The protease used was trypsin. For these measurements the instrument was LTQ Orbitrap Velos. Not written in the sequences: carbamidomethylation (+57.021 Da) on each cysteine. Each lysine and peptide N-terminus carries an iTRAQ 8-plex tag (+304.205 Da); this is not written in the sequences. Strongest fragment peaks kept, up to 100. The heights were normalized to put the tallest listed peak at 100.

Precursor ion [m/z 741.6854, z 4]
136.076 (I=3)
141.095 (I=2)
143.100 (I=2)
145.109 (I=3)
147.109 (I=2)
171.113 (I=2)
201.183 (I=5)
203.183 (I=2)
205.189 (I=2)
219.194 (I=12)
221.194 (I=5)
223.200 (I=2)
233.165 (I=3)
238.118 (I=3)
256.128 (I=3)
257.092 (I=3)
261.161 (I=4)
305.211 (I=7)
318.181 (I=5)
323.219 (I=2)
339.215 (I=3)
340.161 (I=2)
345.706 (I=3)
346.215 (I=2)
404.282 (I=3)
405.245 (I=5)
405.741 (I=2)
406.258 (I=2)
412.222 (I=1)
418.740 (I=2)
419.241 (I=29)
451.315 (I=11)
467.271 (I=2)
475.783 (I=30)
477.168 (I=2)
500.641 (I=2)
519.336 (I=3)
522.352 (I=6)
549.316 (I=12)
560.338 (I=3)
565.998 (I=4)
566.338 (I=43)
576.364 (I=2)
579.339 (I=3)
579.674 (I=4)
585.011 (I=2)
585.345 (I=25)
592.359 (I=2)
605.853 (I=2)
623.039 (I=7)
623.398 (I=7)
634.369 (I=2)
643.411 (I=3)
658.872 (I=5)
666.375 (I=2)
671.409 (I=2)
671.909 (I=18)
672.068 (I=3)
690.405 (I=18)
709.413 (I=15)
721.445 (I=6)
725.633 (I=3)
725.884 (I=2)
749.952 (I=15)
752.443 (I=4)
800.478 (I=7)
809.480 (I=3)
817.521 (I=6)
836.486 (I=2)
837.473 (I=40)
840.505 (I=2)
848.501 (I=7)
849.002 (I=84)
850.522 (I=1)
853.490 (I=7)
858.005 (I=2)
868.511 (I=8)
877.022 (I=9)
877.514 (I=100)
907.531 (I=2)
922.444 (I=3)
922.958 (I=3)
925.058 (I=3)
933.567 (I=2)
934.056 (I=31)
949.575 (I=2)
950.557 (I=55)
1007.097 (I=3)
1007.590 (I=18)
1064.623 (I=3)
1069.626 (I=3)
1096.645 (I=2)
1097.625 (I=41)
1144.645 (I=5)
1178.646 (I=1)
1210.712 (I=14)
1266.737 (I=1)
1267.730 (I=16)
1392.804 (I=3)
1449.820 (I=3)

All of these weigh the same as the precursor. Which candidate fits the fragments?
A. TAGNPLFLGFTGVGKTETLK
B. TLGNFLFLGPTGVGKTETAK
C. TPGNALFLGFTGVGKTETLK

The answer is B. How many b and y ions match? 3 for A, 25 for B and 4 for C.

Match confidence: almost certain, 99%
Explained peaks: y1 (451.315) | y2 (522.352) | y3 (623.398) | y4 (752.443) | y5 (853.490) | y7^2 (671.909) | y8^2 (721.445) | y9^2 (749.952) | y10^2 (800.478) | y11^2 (849.002) | y11^3 (566.338) | y12^2 (877.514) | y12^3 (585.345) | y13^2 (934.056) | y13^3 (623.039) | y14^2 (1007.590) | y14^3 (672.068) | b1 (406.258) | b3 (576.364) | b4 (690.405) | b5 (837.473) | b6 (950.557) | b7 (1097.625) | b8 (1210.712) | b9 (1267.730) | y5-NH3^2 (418.740) | y12-H2O^2 (868.511) | y13-H2O^2 (925.058) | a5 (809.480) | a7 (1069.626) | internal LG (171.113) | internal FL-CO (233.165) | internal GPT-H2O (238.118) | internal GPT (256.128) | internal FL (261.161) | internal FLG (318.181) | whole tag (305.211)